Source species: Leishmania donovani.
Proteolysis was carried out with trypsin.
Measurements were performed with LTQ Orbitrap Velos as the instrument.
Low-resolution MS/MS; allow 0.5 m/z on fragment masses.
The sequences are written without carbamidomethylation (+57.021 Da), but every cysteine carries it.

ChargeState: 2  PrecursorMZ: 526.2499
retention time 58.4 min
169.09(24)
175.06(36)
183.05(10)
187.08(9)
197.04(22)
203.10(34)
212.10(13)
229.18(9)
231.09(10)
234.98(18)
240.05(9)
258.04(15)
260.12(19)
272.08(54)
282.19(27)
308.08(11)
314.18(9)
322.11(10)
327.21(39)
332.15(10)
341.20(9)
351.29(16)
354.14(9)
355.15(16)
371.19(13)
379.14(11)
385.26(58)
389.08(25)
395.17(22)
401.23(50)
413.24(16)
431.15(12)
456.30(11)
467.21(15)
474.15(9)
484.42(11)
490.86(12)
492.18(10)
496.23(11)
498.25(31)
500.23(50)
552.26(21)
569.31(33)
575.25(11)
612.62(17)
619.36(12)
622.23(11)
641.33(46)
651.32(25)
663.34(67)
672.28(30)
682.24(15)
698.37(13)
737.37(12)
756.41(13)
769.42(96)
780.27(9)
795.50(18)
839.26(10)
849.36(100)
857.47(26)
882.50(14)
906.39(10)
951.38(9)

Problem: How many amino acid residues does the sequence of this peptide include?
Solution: It contains 9 residues.

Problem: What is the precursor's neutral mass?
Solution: With 1.00728 as the proton mass, (m/z − 1.00728) × 2 = 1050.485 Da.

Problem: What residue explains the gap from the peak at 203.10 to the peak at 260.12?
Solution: Observed difference: 57.02. Matching residue: glycine (G). Residue mass: 57.02.

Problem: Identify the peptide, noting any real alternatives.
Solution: AMGEYVEPR
Probability correct: 0.99
Other candidates: none in contention

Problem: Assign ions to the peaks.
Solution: 272.08 y2, 401.23 y3, 500.23 y4, 663.34 y5, 332.15 y5++, 849.36 y7, 490.86 y8++, 203.10 b2, 260.12 b3, 389.08 b4, 552.26 b5, 651.32 b6, 780.27 b7, 371.19 b4-H2O, 175.06 a2 or y1